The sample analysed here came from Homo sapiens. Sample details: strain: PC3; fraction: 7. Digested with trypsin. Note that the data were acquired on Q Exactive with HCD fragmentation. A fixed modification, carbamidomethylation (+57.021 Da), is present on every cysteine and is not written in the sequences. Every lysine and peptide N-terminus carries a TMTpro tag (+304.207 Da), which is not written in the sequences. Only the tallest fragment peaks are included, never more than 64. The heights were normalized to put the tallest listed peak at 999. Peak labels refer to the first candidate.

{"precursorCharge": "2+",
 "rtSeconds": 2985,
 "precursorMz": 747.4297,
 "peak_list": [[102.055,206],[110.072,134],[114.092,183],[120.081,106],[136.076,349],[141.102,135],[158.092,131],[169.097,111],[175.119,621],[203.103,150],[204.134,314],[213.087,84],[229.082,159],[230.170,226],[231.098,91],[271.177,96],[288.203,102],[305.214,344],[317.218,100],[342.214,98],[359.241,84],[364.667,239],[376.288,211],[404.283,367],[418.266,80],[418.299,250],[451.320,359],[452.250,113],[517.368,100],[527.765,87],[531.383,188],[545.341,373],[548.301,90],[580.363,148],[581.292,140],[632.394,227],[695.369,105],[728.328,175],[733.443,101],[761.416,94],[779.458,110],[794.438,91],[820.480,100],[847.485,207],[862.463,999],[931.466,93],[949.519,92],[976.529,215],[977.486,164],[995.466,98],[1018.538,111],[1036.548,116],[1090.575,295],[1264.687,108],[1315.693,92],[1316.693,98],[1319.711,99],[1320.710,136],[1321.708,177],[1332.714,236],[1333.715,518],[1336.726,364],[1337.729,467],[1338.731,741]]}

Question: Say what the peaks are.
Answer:
y1 +R 175.119
y2 +L 288.203
y3 +A 359.241
y5 +SV 545.341
y7 +SE 761.416
y8 +T 862.463
y9 +D 977.486
y10 +L 1090.575
b1 +V 404.283
b2 +L 517.368
b3 +D 632.394
b4 +T 733.443
b5 +S 820.480
b6 +E 949.519
b7 +S 1036.548
y1-NH3 158.092
y2-NH3 271.177
y3-NH3 342.214
b7-H2O 1018.538
a1 376.288
imm(E) 102.055
cleaved tag 305.214

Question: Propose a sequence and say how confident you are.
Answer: VLDTSESVALR (very high, 99%)

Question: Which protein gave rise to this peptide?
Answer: Collagen alpha-1(VI) chain (COL6A1, P12109), residues 41 to 51.

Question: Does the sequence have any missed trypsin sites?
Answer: There are none.